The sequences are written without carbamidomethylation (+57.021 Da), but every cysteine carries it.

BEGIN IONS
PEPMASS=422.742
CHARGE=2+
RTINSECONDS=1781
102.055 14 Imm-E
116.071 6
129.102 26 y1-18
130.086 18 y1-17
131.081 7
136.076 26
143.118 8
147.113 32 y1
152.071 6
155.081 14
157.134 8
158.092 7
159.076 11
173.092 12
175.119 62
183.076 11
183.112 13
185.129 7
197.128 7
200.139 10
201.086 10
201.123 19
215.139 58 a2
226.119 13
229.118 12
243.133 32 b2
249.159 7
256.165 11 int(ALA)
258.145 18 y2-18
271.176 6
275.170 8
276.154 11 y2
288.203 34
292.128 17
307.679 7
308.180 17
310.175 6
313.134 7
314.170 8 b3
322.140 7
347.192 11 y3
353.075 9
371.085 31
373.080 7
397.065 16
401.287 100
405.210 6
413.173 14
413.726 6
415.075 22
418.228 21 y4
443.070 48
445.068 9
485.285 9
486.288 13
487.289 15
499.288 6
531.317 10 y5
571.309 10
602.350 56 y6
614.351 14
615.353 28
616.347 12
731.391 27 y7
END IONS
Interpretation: LEALAAEK
Reliability: 0.99
Mods: none | Elemental formula: C37H65N9O13 | Calculated monoisotopic mass: 843.4702 Da | Explained intensity: 32% | Taxon: Marchantia polymorpha | Stretches of unproven order: none

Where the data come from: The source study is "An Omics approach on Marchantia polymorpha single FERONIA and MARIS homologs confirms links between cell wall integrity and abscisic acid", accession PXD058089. The sample is from Marchantia polymorpha. Experimental condition: run type: fraction series; material: thallus with rhizoids; pooled conditions: Tak-1, Tak-2, Mpfer-1, Mpmri-1; extract: strong cation exchange fractionation; fraction: SCX fraction 5. Digestion protease: trypsin. Mass spectrometer: Q Exactive Plus. Fragmentation method: HCD.